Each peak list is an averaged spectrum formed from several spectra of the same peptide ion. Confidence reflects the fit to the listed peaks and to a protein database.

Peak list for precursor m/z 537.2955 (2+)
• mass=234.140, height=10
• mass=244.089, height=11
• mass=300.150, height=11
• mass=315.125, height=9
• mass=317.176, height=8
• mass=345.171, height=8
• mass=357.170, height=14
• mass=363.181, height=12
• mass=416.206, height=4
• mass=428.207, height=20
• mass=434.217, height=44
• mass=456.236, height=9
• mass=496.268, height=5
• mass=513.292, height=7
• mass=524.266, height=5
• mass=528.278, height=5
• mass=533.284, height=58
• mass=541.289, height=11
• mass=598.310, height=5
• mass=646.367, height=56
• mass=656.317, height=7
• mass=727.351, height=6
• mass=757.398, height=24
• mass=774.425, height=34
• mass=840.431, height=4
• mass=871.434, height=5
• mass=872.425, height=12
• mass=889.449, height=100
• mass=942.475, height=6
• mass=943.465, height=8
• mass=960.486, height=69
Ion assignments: 234.14: y2 +SK; 363.18: y3 +E; 434.22: y4 +A; 533.28: y5 +V; 646.37: y6 +L; 774.43: y7 +Q; 889.45: y8 +D; 960.49: y9 +A; 300.15: b3 +LAD; 428.21: b4 +Q; 541.29: b5 +L; 840.43: b8 +VAE; 345.17: y3-H2O; 416.21: y4-H2O; 757.40: y7-NH3; 871.43: y8-H2O; 872.43: y8-NH3; 942.48: y9-H2O; 943.47: y9-NH3; 524.27: b5-NH3; 513.29: a5; 528.28: p-H2O++; 244.09: internal-DQ; 315.13: internal-ADQ; 357.17: internal-DQL; 456.24: internal-DQLV
Leading candidate: LADQLVAESK - 99%
Calculated monoisotopic mass: 1072.5764 Da
Bonds covered: 8 of 9
Residues the ladder does not order: S9-K10

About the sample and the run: Taxon: Zea mays. MS/MS fragmentation: CID.